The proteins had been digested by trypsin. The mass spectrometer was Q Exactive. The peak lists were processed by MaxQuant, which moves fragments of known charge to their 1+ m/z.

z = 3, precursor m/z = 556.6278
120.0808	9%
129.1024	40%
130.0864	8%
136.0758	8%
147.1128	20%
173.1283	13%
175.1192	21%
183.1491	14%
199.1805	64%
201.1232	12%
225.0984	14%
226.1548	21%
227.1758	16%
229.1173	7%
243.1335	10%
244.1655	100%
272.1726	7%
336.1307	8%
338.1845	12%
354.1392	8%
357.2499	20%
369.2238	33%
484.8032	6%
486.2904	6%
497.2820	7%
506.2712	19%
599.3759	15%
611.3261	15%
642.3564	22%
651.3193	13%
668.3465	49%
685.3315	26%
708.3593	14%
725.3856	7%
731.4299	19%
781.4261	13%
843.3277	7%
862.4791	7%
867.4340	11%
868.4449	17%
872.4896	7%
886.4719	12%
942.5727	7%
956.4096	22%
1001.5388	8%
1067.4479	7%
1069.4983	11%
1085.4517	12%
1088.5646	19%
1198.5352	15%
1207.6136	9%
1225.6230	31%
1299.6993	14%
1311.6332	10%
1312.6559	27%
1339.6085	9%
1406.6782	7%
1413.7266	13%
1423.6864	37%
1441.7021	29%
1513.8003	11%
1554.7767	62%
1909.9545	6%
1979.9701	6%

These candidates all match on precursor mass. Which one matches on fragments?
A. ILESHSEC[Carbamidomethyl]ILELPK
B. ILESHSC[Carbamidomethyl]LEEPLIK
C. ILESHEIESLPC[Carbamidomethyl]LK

The peptide is ILESHSEC[Carbamidomethyl]ILELPK (A).

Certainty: 99%
Matched peaks: 129.1024 -> y1-H2O; 130.0864 -> y1-NH3; 147.1128 -> y1; 199.1805 -> a2; 225.0984 -> SH internal; 226.1548 -> y2-H2O; 227.1758 -> b2; 243.1335 -> LE internal; 244.1655 -> y2; 336.1307 -> ESH-H2O internal; 354.1392 -> ESH internal; 357.2499 -> y3; 486.2904 -> y4; 599.3759 -> y5; 872.4896 -> y7; 956.4096 -> b8; 1001.5388 -> y8; 1069.4983 -> b9; 1088.5646 -> y9; 1207.6136 -> y10-H2O; 1225.6230 -> y10; 1311.6332 -> b11; 1312.6559 -> y11; 1423.6864 -> y12-H2O; 1441.7021 -> y12; 1554.7767 -> y13